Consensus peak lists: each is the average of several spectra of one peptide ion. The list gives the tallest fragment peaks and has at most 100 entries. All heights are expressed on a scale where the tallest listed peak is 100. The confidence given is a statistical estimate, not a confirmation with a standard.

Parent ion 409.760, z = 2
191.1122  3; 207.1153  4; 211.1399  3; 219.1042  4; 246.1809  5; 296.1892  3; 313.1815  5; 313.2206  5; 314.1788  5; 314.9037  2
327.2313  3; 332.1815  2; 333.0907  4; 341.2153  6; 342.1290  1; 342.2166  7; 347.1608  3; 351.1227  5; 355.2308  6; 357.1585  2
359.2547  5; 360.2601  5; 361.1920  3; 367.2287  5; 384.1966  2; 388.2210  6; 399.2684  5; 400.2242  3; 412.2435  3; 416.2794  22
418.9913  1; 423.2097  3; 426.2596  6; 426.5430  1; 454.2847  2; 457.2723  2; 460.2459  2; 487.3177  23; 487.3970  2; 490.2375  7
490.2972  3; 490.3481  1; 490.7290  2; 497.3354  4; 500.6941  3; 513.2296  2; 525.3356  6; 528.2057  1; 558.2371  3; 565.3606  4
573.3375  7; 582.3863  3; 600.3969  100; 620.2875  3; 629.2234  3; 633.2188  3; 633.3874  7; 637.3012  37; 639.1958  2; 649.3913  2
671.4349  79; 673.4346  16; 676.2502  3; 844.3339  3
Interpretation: FAIAGIVK (0.99)
Modifications: none; Elemental formula: C40H67N9O9; Calculated mass: 817.5062 Da; Explained intensity: 56%; Residues whose order the peaks leave open: V7-K8
Peaks accounted for: 191.1122 is a2; 219.1042 is b2; 246.1809 is y2; 313.1815 is AIAG internal; 314.1788 is b3-H2O; 332.1815 is b3; 341.2153 is AGIV internal; 355.2308 is IAGI internal; 359.2547 is y3; 416.2794 is y4; 460.2459 is b5; 487.3177 is y5; 573.3375 is b6; 600.3969 is y6; 671.4349 is y7

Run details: Sample from Zea mays. Fragmented by CID.